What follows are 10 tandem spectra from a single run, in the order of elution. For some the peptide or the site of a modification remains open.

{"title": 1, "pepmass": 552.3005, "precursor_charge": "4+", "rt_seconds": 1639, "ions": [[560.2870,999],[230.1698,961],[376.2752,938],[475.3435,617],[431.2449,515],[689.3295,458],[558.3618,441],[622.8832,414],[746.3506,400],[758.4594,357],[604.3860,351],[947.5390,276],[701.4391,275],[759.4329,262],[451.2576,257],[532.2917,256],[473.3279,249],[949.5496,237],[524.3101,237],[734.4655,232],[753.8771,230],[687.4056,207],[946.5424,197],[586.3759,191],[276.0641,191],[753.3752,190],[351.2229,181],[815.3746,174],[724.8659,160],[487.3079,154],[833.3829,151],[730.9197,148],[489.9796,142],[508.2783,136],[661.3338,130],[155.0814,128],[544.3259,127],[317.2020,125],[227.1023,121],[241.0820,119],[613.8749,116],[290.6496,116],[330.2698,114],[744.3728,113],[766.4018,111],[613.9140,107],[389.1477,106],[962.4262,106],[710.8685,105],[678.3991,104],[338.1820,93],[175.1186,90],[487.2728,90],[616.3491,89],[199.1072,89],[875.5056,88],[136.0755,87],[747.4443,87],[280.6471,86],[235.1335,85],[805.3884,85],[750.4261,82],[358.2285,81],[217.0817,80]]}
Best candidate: [TMT6plex]-SNEEGSEEK[TMT6plex]GPEVK[TMT6plex]
Match confidence: high, 99%
Close rivals: -
PTMs: a TMT 6/10/11-plex tag on the N-terminus, a TMT 6/10/11-plex tag on K9 and a TMT 6/10/11-plex tag on K14
Calculated monoisotopic mass: 2205.1733 Da
Explained intensity: 74%
Protein's organism: Mus musculus
Interpreted peaks: int(GP) 155.08, int(PE-CO) 199.11, int(SE) 217.08, int(PE) 227.10, intact tag 230.17, b1 317.20, y4(2+) 351.22, y1 376.28, b2 431.24, y2 475.34, int(EK[TMT6plex]) 487.31, a3 532.29, int(EK[TMT6plex]G) 544.33, y6(2+) 558.36, b3 560.29, y3-H2O 586.38, y3 604.39, y7-H2O(2+) 613.87, int(EEK[TMT6plex]) 616.35, y7(2+) 622.88, a4 661.33, y8-H2O(2+) 678.40, y8(2+) 687.41, b4 689.33, y4 701.44, b9(2+) 724.87, y9(2+) 730.92, b10-H2O(2+) 744.37, b5 746.35, y10-H2O(2+) 750.43, b10(2+) 753.38, b10(2+)+i 753.88, y5 758.46, y10(2+) 759.43, a6 805.39, b6-H2O 815.37, b6 833.38, b7 962.43

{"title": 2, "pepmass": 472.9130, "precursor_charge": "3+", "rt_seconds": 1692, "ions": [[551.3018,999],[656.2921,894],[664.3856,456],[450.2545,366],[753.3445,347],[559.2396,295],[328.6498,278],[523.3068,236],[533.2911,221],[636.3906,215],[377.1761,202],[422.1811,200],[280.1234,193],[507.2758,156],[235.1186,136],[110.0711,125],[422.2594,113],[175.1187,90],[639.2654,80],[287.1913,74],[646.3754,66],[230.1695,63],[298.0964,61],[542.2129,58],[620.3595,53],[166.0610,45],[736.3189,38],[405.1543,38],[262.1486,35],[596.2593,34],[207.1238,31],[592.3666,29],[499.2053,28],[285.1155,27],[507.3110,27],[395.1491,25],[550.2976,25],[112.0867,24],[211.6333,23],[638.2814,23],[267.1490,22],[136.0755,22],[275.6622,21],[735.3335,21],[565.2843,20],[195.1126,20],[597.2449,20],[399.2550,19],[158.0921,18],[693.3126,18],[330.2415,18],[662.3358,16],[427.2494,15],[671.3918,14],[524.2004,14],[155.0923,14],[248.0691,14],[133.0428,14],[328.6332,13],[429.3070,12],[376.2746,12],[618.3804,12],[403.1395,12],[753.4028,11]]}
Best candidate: [TMT6plex]-GYTLPPHC[Carbamidomethyl]SR
Match confidence: high, 99%
Close rivals: -
PTMs: a TMT 6/10/11-plex tag on the N-terminus and carbamidomethylation on C8
Calculated monoisotopic mass: 1415.7183 Da
Explained intensity: 89%
Protein's organism: Mus musculus
Interpreted peaks: H immonium 110.07, R-NH3 immonium 112.09, C(cam) immonium 133.04, Y immonium 136.08, y1-NH3 158.09, y1 175.12, int(PP) 195.11, int(PH-CO) 207.12, intact tag 230.17, int(PH) 235.12, int(C[Carbamidomethyl]S) 248.07, y2 262.15, y4(2+) 280.12, b1 287.19, int(HC[Carbamidomethyl]) 298.10, y5(2+) 328.65, y6(2+) 377.18, int(PHC[Carbamidomethyl]) 395.15, y3-NH3 405.15, y3 422.18, a2 422.26, b2 450.25, a3 523.31, b3-H2O 533.29, y4-NH3 542.21, b3 551.30, y4 559.24, a4 636.39, y5-H2O 638.28, y5-NH3 639.27, b4-H2O 646.38, y5 656.29, b4 664.39, y6-H2O 735.33, y6-NH3 736.32, y6 753.34

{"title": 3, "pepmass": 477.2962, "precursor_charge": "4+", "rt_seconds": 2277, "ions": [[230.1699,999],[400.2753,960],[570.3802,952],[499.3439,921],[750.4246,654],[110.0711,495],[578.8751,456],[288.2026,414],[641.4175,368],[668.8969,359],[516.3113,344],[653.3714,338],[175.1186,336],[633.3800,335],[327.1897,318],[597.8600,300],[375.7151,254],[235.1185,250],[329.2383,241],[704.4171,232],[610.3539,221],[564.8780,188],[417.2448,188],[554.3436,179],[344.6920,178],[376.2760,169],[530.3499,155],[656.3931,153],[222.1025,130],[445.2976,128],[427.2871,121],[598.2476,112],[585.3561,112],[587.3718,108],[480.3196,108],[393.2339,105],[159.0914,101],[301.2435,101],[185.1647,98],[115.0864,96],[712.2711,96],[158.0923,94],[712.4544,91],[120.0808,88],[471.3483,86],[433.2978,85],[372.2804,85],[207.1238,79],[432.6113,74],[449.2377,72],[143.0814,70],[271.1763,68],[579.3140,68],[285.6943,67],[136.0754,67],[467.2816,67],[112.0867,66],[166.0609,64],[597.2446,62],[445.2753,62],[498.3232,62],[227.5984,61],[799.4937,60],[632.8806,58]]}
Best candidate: [TMT6plex]-VAVAAASK[TMT6plex]PHVEIR
Match confidence: high, 99%
Close rivals: -
PTMs: a TMT 6/10/11-plex tag on the N-terminus and a TMT 6/10/11-plex tag on K8
Calculated monoisotopic mass: 1905.1566 Da
Explained intensity: 79%
Protein's organism: Mus musculus
Interpreted peaks: H immonium 110.07, R-NH3 immonium 112.09, int(AA-CO) 115.09, int(AA) 143.08, y1-NH3 158.09, y1 175.12, int(PH-CO) 207.12, intact tag 230.17, int(PH) 235.12, y2-NH3 271.18, y2 288.20, a1 301.24, y5(2+) 327.19, b1 329.24, a2 372.28, y6(2+) 375.72, b2 400.28, y3 417.24, int(SK[TMT6plex]-H2O) 427.29, int(SK[TMT6plex]) 445.30, a3 471.35, b3 499.34, y4 516.31, y7(2+) 554.34, b4 570.38, b8(2+) 578.88, int(AASK[TMT6plex]) 587.37, y8(2+) 597.86, y9(2+) 633.38, b5 641.42, y5 653.37, y10(2+) 668.90, y11(2+) 704.42, b6 712.45, y6 750.42, b7 799.49

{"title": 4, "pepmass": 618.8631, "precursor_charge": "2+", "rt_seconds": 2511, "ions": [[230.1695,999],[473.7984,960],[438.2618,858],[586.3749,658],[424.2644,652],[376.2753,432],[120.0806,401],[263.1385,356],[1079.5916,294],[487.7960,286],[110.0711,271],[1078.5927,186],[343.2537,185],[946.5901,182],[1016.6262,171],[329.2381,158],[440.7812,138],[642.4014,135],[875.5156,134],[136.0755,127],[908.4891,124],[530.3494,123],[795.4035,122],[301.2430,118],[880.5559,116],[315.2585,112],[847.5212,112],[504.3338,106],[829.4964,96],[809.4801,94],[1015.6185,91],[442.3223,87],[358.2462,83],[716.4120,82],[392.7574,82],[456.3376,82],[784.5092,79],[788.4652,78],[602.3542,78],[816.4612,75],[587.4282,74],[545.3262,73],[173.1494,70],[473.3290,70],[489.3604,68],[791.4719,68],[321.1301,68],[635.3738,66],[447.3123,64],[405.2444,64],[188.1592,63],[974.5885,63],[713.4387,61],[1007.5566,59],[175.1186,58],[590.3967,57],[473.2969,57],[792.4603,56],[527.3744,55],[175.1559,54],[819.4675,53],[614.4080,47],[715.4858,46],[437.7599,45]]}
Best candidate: [TMT6plex]-VIC[Carbamidomethyl]MGAK[TMT6plex]
Match confidence: fairly high, 90%
Close rivals: -
PTMs: a TMT 6/10/11-plex tag on the N-terminus, carbamidomethylation on C3 and a TMT 6/10/11-plex tag on K7
Calculated monoisotopic mass: 1235.7136 Da
Explained intensity: 21%
Protein's organism: Mus musculus
Interpreted peaks: intact tag 230.17, a1 301.24, b1 329.24, y1 376.28, b2 442.32, y2 447.31, y3 504.33, b3 602.35, y4 635.37, y5 795.40, y6 908.49

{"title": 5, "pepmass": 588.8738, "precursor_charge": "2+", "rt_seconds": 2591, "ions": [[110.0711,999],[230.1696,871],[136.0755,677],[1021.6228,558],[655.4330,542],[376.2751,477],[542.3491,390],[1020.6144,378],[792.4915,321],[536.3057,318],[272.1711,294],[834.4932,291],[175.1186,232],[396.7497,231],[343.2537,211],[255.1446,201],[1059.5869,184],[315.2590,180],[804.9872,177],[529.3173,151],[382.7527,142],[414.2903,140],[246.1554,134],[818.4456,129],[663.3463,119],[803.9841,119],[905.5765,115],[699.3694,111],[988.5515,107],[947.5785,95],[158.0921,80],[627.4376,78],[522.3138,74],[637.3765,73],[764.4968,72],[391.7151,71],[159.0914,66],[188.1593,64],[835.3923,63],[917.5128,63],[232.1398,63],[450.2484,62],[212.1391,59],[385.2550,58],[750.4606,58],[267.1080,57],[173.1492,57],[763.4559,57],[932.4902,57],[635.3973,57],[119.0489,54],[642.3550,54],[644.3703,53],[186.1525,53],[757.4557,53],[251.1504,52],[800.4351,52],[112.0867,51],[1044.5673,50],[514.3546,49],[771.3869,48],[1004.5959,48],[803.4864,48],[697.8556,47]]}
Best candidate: [TMT6plex]-LAQIHIPR
Match confidence: high, 99%
Close rivals: -
PTMs: a TMT 6/10/11-plex tag on the N-terminus
Calculated monoisotopic mass: 1175.7342 Da
Explained intensity: 52%
Protein's organism: Mus musculus
Interpreted peaks: H immonium 110.07, R-NH3 immonium 112.09, y1-NH3 158.09, y1 175.12, intact tag 230.17, int(IH) 251.15, y2-NH3 255.14, y2 272.17, a1 315.26, b1 343.25, y3 385.26, b5(2+) 396.75, b2 414.29, int(AQIH) 450.25, a3 514.35, y4 522.31, b3 542.35, a4 627.44, y5 635.40, b4 655.43, y6 763.46, a5 764.50, b5 792.49, y7 834.49, b6 905.58
Another precursor seems to contribute: [TMT6plex]-ALDSTTVAAHESEIYC[Carbamidomethyl]K[TMT6plex], charge 4, m/z 589.06; its peaks: y1 376.28, b3 529.32, y2 536.31, y3 699.37, b6 818.45, b7 917.51, b8 988.55, b9 1059.59

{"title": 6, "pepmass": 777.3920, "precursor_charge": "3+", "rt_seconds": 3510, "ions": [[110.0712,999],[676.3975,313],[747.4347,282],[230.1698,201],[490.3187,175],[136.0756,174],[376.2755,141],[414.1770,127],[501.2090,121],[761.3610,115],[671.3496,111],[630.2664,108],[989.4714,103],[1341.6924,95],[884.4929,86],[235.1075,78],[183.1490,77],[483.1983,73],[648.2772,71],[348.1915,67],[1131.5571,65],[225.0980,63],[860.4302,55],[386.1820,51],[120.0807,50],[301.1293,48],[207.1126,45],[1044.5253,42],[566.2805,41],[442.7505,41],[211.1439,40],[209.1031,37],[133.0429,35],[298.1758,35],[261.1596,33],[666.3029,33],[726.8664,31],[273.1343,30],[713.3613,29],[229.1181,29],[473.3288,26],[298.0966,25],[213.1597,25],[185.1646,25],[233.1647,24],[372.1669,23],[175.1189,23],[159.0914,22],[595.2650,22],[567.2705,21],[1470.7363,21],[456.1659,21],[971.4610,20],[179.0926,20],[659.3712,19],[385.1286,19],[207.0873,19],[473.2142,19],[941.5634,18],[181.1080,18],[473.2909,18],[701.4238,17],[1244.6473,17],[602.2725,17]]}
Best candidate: [Acetyl]-AYHSFLVEPISC[Carbamidomethyl]HAWNK[TMT6plex]
Match confidence: high, 99%
Close rivals: -
PTMs: acetylation on the N-terminus, carbamidomethylation on C12 and a TMT 6/10/11-plex tag on K17
Calculated monoisotopic mass: 2329.1517 Da
Explained intensity: 96%
Interpreted peaks: H immonium 110.07, F immonium 120.08, C(cam) immonium 133.04, Y immonium 136.08, W immonium 159.09, int(HA-CO) 181.11, int(PI-CO) 183.15, int(LV-CO) 185.16, int(HS-H2O) 207.09, int(SF-CO) 207.11, int(HA) 209.10, int(PI) 211.14, int(LV) 213.16, int(HS) 225.10, int(VE) 229.12, intact tag 230.17, int(FL-CO) 233.16, int(SF) 235.11, int(FL) 261.16, int(YH-CO) 273.13, int(C[Carbamidomethyl]H) 298.10, int(PIS) 298.18, int(YH) 301.13, int(SFL) 348.19, int(HSF) 372.17, y1 376.28, int(SC[Carbamidomethyl]H) 385.13, a3 386.18, b3 414.18, y5(2+) 442.75, int(SC[Carbamidomethyl]HA) 456.17, a4 473.21, y2-NH3 473.29, b4-H2O 483.20, y2 490.32, b4 501.21, y7(2+) 566.28, int(PISC[Carbamidomethyl]H) 595.27, b5-H2O 630.27, b5 648.28, y3-NH3 659.37, int(PISC[Carbamidomethyl]HA) 666.30, y9(2+) 671.35, y3 676.40, y10-H2O(2+) 726.87, y4 747.43, b6 761.36, b7 860.43, y5 884.49, b8-H2O 971.46, b8 989.47, y6 1044.53, y7 1131.56, y8 1244.65, y9 1341.69, y10 1470.74

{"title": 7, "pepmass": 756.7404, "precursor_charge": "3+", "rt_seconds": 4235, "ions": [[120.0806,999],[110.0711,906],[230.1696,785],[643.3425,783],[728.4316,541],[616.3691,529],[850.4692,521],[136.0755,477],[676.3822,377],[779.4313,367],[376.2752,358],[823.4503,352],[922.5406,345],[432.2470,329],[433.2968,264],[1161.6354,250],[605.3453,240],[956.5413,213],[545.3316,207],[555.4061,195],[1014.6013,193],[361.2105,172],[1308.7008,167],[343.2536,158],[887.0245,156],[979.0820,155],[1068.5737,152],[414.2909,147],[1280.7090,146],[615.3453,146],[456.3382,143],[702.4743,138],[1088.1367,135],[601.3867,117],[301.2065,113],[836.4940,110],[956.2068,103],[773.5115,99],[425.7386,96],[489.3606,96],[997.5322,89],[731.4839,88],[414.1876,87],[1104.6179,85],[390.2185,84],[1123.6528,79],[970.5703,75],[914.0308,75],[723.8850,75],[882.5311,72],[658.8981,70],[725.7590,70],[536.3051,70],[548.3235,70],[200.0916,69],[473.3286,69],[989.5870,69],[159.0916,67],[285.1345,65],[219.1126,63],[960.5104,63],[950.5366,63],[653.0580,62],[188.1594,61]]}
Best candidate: [TMT6plex]-LLVFATDDGFHFAGDGK[TMT6plex]
Match confidence: high, 99%
Close rivals: -
PTMs: a TMT 6/10/11-plex tag on the N-terminus and a TMT 6/10/11-plex tag on K17
Calculated monoisotopic mass: 2267.1992 Da
Explained intensity: 43%
Protein's organism: Mus musculus
Interpreted peaks: H immonium 110.07, F immonium 120.08, intact tag 230.17, b1 343.25, y1 376.28, y2 433.30, b2 456.34, y3 548.32, b3 555.41, y4 605.35, y5 676.38, b4 702.47, b5 773.51, y6 823.45, y7 960.51, b7 989.59, b8 1104.62, b9 1161.64, a10 1280.71, b10 1308.70

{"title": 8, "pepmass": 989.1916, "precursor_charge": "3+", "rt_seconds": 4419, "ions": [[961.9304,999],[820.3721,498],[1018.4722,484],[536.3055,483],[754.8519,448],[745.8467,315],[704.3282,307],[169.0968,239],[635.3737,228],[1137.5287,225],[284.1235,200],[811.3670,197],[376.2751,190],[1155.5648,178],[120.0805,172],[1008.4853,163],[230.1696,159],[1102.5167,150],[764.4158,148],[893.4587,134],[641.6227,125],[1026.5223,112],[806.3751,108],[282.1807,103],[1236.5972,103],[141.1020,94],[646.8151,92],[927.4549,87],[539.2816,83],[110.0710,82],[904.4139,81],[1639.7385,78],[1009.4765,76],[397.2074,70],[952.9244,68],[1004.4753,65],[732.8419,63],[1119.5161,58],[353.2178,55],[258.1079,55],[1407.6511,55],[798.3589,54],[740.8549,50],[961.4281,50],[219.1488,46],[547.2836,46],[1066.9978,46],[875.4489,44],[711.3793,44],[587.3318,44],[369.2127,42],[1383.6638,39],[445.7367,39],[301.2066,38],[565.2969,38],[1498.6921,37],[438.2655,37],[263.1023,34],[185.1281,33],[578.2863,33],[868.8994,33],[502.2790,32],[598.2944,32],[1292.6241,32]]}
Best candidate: [TMT6plex]-RNDFQLIGIQDGYLSLLQDSGEVR
Match confidence: low, 60%
Close rivals: -
Interpreted peaks: F immonium 120.08, intact tag 230.17, b5(2+) 445.74, b6(2+) 502.28, y5 547.28, b8(2+) 587.33
Another precursor seems to contribute: [TMT6plex]-AHC[Carbamidomethyl]LSEVEHDTMPADLPAIAADFVEDQEVC[Carbamidomethyl]K[TMT6plex], charge 4, m/z 989.73; its peaks: y1 376.28, b2 438.27, y2 536.31, b3 598.29, y3 635.37, b4 711.38, y4 764.42, b6 927.45, b7 1026.52, b8 1155.56, b9 1292.62, b10 1407.65, b12 1639.74

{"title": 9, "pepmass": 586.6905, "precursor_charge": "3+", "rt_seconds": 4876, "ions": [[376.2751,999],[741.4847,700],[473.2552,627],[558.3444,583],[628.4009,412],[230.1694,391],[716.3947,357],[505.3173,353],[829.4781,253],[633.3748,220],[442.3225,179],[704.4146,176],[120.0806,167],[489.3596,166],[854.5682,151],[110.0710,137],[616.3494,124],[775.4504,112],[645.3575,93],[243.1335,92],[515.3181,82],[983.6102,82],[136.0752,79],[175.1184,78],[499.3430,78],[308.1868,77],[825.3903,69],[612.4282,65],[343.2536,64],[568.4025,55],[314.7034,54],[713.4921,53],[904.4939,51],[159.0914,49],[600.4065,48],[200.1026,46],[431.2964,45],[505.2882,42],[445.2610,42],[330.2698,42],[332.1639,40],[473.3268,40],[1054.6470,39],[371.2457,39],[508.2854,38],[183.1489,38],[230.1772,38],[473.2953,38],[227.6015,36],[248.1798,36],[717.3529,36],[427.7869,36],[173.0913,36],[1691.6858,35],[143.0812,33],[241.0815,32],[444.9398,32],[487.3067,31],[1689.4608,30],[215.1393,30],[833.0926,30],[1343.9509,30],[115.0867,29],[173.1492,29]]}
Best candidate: [TMT6plex]-LVWLLEAAQEK[TMT6plex]
Match confidence: high, 99%
Close rivals: -
PTMs: a TMT 6/10/11-plex tag on the N-terminus and a TMT 6/10/11-plex tag on K11
Calculated monoisotopic mass: 1757.0493 Da
Explained intensity: 55%
Protein's organism: Mus musculus
Interpreted peaks: int(AA-CO) 115.09, int(AA) 143.08, W immonium 159.09, int(AQ) 200.10, int(LE-CO) 215.14, intact tag 230.17, int(LE) 243.13, y3-H2O(2+) 308.19, b1 343.25, y1 376.28, b2 442.32, y2-H2O 487.31, y2 505.32, a3 600.41, y3-NH3 616.35, b3 628.40, y3 633.37, y4 704.41, a4 713.49, b4 741.48, y5 775.45, b5 854.57, y6 904.49, b6 983.61, b7 1054.65

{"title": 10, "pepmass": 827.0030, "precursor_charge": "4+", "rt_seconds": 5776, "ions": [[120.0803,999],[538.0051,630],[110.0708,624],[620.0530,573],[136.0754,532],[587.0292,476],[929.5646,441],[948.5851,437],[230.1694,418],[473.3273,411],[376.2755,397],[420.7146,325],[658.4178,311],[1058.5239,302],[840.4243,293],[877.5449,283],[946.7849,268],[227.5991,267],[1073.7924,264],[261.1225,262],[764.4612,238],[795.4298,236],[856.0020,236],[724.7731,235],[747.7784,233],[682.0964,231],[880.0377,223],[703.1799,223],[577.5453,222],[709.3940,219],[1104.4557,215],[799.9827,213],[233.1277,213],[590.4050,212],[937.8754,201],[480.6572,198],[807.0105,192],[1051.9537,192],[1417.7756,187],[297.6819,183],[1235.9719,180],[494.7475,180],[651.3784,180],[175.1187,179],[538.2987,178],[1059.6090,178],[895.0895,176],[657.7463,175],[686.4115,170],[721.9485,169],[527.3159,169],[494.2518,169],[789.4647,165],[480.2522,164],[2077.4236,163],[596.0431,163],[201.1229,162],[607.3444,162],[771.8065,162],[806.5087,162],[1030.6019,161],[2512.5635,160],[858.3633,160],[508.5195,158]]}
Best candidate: [TMT6plex]-K[TMT6plex]VPALK[TMT6plex]DGDFVLAESVAILLYLSR
Match confidence: fairly high, 90%
Close rivals: -
PTMs: a TMT 6/10/11-plex tag on the N-terminus, a TMT 6/10/11-plex tag on K1 and a TMT 6/10/11-plex tag on K6
Calculated monoisotopic mass: 3303.9779 Da
Explained intensity: 39%
Interpreted peaks: F immonium 120.08, Y immonium 136.08, y1 175.12, intact tag 230.17, b7(3+) 480.66, b9(3+) 538.01, y4 538.30, b10(3+) 587.03, b11(3+) 620.05, y5 651.38, b12(3+) 657.75, y6 764.46, b9(2+) 806.51, b9(2+)+i 807.01, y7 877.54, b10(2+) 880.04, b11(2+) 929.56, y8 948.59

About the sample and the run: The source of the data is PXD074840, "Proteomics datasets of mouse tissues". Origin (species): Mus musculus. Sample details: strain: C57BL/6N; sex: male and female mixed in TMT set. Digested with trypsin. Instrument: Orbitrap Exploris 240, HCD.